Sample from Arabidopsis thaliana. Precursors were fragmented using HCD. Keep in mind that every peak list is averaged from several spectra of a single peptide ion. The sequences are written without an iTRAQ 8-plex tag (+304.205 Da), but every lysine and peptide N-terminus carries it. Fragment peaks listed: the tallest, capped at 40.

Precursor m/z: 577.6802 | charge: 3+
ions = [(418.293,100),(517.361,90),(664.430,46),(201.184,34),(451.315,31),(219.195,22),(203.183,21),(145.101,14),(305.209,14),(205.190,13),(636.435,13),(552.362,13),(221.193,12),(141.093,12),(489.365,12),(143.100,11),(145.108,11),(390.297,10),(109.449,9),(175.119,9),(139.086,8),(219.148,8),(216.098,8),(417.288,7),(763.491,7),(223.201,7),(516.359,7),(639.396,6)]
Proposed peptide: LVFVTNNSTK - 0.99
Chemical formula: C64[13C]14H131N19[15N]2O22 | Calculated mass: 1730.0188 Da | Intensity explained: 63%
Peak labels: 216.10 is TN internal, 305.21 is cleaved tag, 390.30 is a1, 418.29 is b1, 451.32 is y1, 489.37 is a2, 517.36 is b2, 552.36 is y2, 636.44 is a3, 639.40 is y3, 664.43 is b3, 763.49 is b4